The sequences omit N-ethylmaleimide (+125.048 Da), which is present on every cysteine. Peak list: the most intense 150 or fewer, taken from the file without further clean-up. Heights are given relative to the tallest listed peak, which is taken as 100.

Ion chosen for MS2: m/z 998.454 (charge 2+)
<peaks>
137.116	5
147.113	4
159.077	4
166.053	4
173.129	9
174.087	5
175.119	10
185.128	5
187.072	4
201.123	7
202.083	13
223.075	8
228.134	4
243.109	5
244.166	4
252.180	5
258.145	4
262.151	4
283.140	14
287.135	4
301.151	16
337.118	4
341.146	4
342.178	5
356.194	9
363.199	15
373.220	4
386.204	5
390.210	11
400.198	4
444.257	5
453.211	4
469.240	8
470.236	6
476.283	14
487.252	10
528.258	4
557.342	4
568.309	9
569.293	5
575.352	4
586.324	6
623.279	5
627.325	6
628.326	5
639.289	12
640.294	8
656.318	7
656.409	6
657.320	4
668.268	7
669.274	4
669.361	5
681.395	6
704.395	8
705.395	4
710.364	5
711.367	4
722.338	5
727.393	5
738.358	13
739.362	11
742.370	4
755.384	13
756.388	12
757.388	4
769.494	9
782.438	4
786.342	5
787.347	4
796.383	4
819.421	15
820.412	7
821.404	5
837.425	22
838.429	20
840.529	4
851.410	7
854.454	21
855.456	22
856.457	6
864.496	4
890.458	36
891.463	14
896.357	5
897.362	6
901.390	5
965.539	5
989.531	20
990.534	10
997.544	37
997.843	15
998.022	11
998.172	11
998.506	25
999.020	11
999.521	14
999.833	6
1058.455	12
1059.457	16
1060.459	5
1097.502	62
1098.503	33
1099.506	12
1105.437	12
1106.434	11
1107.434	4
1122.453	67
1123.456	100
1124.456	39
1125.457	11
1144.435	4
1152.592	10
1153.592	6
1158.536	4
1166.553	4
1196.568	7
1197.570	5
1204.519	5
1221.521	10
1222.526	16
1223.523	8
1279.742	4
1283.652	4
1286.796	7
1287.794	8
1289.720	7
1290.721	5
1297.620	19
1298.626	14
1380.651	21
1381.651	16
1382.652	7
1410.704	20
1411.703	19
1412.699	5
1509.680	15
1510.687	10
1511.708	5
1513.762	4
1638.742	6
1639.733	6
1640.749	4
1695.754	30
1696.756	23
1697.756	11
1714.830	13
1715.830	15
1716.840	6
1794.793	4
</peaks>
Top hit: NSVGEECYVADEVITSR [high, 99%]
PTMs: only the fixed ones
Calculated mass: 1994.8891 Da
Bonds covered: 15 of 16
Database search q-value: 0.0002
Species: Drosophila melanogaster
Neutral mass: 1994.893 Da
Stretches of unproven order: N1-S2
Assigned peaks:
mz,ion
174.087,a2+
175.119,y1+
202.083,b2+
262.151,y2+
283.140,b3-H2O+
301.151,b3+
341.146,b4-NH3+
363.199,y3+
476.283,y4+
557.342,y5-H2O+
575.352,y5+
704.395,y6+
705.395,y6+ M+1
819.421,y7+
890.458,y8+
891.463,y8+ M+1
989.531,y9+
990.534,y9+ M+1
1152.592,y10+
1153.592,y10+ M+1
1380.651,y11+
1381.651,y11+ M+1
1382.652,y11+ M+2
1509.680,y12+
1510.687,y12+ M+1
1638.742,y13+
1639.733,y13+ M+1
1640.749,y13+ M+2
1695.754,y14+
1696.756,y14+ M+1
1697.756,y14+ M+2
Likely co-fragmented peptide: TVTNAVITVPAYFNDSQR/2 at m/z 998.52, with b2+ 201.123, y3+ 390.210, b5+ 487.252, b6+ 586.324, y9+ 1097.502, y10+ 1196.568, y11+ 1297.620, y12+ 1410.704

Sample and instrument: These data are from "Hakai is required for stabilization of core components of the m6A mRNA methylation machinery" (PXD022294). Origin (species): Drosophila melanogaster. Recorded for this sample: strain: S2R+; material: cells; silac mix: Hakai knockdown (heavy) vs lacZ control knockdown (light), forward. The protease here was trypsin. The instrument was Q Exactive Plus, and the fragmentation method was HCD.